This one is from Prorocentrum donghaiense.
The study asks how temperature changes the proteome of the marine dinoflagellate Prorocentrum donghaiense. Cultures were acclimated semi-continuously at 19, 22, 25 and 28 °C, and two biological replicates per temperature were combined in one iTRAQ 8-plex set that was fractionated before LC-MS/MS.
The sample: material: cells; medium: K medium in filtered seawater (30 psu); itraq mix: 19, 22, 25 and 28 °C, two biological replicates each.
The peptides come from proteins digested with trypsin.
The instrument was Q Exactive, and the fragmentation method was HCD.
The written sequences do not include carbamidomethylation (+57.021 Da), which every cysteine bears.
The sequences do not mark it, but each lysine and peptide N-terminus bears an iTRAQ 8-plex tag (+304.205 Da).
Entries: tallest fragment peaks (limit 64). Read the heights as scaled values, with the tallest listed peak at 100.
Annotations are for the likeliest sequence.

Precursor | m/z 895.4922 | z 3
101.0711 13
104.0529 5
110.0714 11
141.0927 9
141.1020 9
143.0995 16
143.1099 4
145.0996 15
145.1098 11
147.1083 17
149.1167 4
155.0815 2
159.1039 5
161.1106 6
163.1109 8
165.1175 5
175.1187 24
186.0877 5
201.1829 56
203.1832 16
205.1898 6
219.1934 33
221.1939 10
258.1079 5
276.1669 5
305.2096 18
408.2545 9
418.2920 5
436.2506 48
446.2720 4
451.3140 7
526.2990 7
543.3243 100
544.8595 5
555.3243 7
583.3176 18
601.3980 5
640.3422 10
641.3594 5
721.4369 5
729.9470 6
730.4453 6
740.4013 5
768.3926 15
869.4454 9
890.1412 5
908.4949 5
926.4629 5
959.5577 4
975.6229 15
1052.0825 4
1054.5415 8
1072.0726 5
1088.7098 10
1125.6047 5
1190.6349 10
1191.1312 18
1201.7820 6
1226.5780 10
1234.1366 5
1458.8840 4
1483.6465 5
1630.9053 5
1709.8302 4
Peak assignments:
y1 175.1187
y2 276.1669
y4 446.2720
y5 543.3243
y6 975.6229
y7 1088.7098
y7++ 544.8595
y8 1201.7820
y8++ 601.3980
y10 1458.8840
y10++ 729.9470
b1 436.2506
b2 583.3176
b3 640.3422
b4 768.3926
b5 869.4454
b6 926.4629
b7 1054.5415
b9 1226.5780
b13 1709.8302
y5-NH3 526.2990
y10-NH3++ 721.4369
a1 408.2545
a2 555.3243
a4 740.4013
internal-PG 155.0815
internal-GQ 186.0877
internal-QE 258.1079
imm. Q 101.0711
imm. M 104.0529
whole tag 305.2096
y10++ isotope 730.4453
Peptide call: MFGQTGQGDQELLKPGLTR (confidence 99%)
Modified residues: only the fixed ones | Formula: C103[13C]14H194N32[15N]2O35S | Precursor error: -1.1 ppm | Share of listed intensity explained: 55% | Cleavages seen: 15 of 18 | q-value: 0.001 | Residues whose order the peaks leave open: G8-D9, Q10-E11, G16-L17